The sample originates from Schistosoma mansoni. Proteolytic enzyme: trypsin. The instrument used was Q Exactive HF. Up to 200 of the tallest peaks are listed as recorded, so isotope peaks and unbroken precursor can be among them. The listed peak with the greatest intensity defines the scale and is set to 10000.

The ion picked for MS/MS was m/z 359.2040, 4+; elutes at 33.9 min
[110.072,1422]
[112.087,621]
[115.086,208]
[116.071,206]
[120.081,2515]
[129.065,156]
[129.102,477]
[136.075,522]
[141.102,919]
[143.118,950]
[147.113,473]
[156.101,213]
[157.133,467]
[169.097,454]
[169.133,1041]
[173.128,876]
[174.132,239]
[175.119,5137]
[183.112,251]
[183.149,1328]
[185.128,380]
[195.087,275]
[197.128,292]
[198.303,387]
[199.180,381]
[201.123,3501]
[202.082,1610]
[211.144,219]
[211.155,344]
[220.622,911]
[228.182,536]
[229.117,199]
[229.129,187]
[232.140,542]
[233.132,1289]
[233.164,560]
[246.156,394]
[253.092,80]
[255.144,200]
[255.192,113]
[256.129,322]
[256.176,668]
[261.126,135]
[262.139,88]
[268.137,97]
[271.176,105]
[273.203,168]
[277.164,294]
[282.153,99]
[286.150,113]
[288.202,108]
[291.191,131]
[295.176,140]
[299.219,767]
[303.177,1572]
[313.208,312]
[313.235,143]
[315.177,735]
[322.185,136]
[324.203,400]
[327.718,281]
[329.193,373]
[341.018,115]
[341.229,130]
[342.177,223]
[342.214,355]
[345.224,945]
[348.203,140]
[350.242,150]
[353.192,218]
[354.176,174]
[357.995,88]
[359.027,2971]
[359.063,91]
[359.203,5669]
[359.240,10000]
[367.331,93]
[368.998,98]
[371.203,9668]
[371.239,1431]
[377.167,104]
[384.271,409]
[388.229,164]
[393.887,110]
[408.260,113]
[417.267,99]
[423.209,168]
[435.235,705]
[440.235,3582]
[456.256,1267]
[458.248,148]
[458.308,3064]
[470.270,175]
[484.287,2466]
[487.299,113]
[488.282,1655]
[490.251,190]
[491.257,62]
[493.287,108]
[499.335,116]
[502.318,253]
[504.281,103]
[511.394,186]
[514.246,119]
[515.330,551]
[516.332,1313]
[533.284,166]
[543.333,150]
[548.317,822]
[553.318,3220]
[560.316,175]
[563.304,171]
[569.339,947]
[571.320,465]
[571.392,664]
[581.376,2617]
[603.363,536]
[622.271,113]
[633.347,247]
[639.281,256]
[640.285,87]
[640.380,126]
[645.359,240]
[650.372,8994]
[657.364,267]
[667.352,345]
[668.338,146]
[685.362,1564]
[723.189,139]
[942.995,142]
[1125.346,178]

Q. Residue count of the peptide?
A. Number of residues: 13.

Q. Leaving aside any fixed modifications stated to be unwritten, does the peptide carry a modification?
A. None to report.

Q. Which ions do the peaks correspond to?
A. y1 = 175.119; y2 = 246.156; y3 = 303.177; y4 = 440.235; y4^2 = 220.622; y5 = 553.318; y5^2 = 277.164; y6 = 650.372; b2 = 256.176; b3 = 371.203; b4 = 484.287; b5 = 571.320; b6 = 685.362; y2-NH3 = 229.129; y3-NH3 = 286.150; y4-NH3 = 423.209; y6-NH3 = 633.347; b2-NH3^2 = 120.081; b3-H2O = 353.192; b3-NH3 = 354.176; b6-H2O = 667.352; b6-NH3 = 668.338; a2 = 228.182; a6 = 657.364; precursor^4 = 359.203; int. GA = 129.065; int. VP-CO = 169.133; int. IS-CO = 173.128; int. IS-H2O = 183.112; int. PL-CO = 183.149; int. HG = 195.087; int. VP = 197.128; int. IS = 201.123; int. SN = 202.082; int. PL = 211.144; int. DI = 229.117; int. PLH = 348.203; imm. H = 110.072; imm. R-NH3 = 112.087; int. IS-CO 13C = 174.132

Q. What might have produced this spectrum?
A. {"RVDISNVPLHGAR": "99%"}

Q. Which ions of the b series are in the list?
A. b2, b3, b4, b5 and b6.

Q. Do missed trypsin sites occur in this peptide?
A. Missed cleavages: 1; C-terminal to R1.